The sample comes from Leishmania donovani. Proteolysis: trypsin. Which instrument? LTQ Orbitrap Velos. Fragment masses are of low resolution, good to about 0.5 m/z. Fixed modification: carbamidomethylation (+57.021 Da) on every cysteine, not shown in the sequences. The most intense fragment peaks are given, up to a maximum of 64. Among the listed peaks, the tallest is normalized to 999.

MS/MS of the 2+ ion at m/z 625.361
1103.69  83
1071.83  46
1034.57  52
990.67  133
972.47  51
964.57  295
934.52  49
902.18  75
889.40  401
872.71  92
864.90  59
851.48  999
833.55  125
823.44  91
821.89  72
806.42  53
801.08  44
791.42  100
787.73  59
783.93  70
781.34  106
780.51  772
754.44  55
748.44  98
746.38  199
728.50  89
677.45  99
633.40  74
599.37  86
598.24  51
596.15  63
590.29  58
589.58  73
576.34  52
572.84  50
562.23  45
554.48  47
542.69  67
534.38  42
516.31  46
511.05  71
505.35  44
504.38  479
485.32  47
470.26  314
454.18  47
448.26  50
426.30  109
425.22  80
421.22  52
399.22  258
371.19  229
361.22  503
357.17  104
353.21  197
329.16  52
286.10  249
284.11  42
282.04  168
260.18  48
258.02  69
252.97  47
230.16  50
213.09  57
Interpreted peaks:
y2: 260.18
b3: 286.10
y3: 361.22
a4: 371.19
b4: 399.22
y7^2: 426.30
b5: 470.26
y4: 504.38
y4 iso1: 505.35
y5-18: 599.37
b6: 633.40
b7-18: 728.50
b7: 746.38
y6: 780.51
y6 iso1: 781.34
y7-18: 833.55
y7: 851.48
b8: 889.40
y8: 964.57
b9-18: 972.47
b10: 1103.69
Peptide candidates:
- ADVIAYLE[Methyl]TLK - 0.90
Modified residues: methylation on E8
Share of listed intensity explained: 65%
Backbone bonds with an ion: 8 of 10
Neutral mass: 1248.707 Da
Order not fixed by the main ion series: A1-V3